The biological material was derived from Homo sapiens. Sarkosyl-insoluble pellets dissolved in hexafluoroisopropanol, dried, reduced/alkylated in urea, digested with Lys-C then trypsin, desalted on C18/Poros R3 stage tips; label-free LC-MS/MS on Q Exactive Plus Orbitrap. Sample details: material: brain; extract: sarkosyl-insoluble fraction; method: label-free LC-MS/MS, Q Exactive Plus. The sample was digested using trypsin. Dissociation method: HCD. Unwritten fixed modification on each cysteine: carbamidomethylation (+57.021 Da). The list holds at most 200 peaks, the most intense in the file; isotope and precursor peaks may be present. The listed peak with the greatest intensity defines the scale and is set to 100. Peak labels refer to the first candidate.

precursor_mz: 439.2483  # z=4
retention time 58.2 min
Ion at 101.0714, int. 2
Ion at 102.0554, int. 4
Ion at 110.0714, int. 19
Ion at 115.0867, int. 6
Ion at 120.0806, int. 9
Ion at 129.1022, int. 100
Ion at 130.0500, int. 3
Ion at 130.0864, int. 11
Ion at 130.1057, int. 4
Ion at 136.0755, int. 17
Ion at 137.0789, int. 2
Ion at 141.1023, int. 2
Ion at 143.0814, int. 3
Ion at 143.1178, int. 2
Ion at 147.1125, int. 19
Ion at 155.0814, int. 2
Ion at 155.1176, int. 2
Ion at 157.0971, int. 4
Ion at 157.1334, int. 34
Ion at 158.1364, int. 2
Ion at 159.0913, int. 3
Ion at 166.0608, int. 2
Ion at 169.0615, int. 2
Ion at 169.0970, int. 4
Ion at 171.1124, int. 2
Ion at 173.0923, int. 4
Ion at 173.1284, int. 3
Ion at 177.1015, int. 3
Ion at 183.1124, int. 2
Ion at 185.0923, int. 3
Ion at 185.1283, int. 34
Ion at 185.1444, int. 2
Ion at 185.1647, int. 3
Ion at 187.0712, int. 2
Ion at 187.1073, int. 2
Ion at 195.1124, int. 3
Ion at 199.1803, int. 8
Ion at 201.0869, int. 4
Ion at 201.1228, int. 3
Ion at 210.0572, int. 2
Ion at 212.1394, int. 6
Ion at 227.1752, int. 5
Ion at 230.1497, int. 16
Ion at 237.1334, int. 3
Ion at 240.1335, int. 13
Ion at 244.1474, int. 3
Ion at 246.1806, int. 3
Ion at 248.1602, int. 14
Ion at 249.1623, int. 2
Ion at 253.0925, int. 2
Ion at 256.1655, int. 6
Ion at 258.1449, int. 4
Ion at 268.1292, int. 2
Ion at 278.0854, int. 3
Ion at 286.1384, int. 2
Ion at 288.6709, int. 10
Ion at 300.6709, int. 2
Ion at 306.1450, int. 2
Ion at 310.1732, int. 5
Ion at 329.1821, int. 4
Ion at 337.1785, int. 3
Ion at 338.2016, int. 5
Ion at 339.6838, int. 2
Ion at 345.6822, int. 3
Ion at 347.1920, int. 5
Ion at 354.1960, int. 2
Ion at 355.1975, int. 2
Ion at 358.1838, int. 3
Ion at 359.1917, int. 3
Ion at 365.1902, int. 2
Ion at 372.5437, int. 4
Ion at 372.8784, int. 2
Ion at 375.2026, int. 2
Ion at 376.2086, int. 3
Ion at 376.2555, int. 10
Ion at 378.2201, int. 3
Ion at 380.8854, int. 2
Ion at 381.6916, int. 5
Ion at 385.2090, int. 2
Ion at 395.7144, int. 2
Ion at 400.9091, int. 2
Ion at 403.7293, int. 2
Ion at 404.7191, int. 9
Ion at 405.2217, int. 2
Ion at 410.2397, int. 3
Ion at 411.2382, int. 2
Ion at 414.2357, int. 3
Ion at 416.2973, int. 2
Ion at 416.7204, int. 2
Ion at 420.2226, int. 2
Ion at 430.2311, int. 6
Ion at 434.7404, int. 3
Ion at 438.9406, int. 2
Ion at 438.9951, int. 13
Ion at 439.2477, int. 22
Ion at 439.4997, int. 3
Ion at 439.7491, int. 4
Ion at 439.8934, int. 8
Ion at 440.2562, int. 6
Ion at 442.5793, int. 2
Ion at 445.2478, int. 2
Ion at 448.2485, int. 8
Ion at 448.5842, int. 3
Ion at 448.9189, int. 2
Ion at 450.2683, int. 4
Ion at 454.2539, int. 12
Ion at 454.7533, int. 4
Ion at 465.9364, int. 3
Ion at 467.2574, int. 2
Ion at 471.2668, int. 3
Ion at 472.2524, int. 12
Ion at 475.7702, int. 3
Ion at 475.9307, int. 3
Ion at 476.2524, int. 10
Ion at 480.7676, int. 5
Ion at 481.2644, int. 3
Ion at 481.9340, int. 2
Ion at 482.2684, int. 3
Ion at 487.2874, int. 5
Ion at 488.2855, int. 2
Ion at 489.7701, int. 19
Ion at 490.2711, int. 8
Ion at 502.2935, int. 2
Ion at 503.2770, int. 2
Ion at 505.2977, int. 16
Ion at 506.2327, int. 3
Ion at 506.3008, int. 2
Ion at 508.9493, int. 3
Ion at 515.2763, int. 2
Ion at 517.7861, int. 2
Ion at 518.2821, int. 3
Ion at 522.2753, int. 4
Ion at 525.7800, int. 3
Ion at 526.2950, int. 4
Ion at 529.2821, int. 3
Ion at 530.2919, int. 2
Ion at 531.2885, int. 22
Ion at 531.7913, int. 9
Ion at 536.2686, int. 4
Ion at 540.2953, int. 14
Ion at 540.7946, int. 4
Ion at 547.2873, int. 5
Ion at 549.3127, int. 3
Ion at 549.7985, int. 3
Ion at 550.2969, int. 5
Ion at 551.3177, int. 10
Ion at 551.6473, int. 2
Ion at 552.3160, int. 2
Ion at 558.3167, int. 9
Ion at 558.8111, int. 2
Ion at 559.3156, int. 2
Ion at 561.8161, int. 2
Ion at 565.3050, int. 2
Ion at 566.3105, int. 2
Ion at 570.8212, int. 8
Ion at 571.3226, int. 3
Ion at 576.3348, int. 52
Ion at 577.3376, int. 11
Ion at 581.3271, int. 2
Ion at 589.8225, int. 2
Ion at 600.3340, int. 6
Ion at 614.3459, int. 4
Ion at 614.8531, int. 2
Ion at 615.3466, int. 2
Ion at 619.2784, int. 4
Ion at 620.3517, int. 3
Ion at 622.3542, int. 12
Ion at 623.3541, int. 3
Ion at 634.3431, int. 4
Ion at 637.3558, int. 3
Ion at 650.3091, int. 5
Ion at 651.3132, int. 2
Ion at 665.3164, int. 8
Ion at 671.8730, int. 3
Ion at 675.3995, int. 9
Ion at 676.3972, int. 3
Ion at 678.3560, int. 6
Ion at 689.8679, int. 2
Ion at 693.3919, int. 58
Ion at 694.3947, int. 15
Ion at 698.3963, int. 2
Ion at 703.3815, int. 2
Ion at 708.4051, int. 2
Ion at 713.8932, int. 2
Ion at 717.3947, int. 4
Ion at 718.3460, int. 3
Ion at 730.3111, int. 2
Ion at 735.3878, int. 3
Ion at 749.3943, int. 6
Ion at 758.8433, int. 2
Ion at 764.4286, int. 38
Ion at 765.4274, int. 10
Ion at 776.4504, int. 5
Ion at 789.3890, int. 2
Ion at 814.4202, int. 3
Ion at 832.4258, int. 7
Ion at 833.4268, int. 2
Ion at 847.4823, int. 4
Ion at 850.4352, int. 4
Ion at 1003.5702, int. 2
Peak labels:
147.11: y1 +K
248.16: y2 +T
376.26: y3 +K
505.30: y4 +E
576.33: y5 +A
288.67: y5 2+
675.40: y6 +V
338.20: y6 2+
776.45: y7 +T
847.48: y8 +A
1003.57: y10 +GV
502.29: y10 2+
570.82: y11 2+ +H
380.89: y11 3+
620.35: y12 2+ +V
698.40: y14 2+ +GV
465.94: y14 3+
508.95: y15 3+ +E
230.15: b2 +TK
359.19: b3 +E
515.28: b5 +GV
258.14: b5 2+
614.35: b6 +V
376.21: b7 2+ +H
404.72: b8 2+ +G
454.25: b9 2+ +V
489.77: b10 2+ +A
540.30: b11 2+ +T
689.87: b14 2+ +VAE
129.10: y1-H2O
130.09: y1-NH3
487.29: y4-H2O
244.15: y4-H2O 2+
561.82: y11-H2O 2+
212.14: b2-H2O
395.71: b8-H2O 2+
445.25: b9-H2O 2+
480.77: b10-H2O 2+
531.29: b11-H2O 2+
439.25: precursor 4+
256.17: internal GVV
268.13: internal EGV-H2O
286.14: internal EGV
329.18: internal AEK
365.19: internal HGVA
385.21: internal EGVV
414.24: internal KEGV
430.23: internal AEKT
102.06: imm(E)
110.07: imm(H)
130.11: y1-H2O isotope
249.16: y2 isotope
405.22: b8 2+ isotope
439.50: precursor 4+ isotope
439.75: precursor 4+ 2nd isotope
454.75: b9 2+ isotope
490.27: b10 2+ isotope
506.30: y4 isotope
531.79: b11-H2O 2+ isotope
540.79: b11 2+ isotope
571.32: y11 2+ isotope
577.34: y5 isotope
615.35: b6 isotope
676.40: y6 isotope
Interpretation: TKEGVVHGVATVAEKTK
How sure: 0.99
Other contenders: -
Modified residues: none; Chemical formula: C76H132N22O25; Calculated mass: 1752.9734 Da; Protein: Alpha-synuclein (SNCA, P37840); Position in protein: 44-60; Organism: Homo sapiens; Precursor neutral mass: 1752.964 Da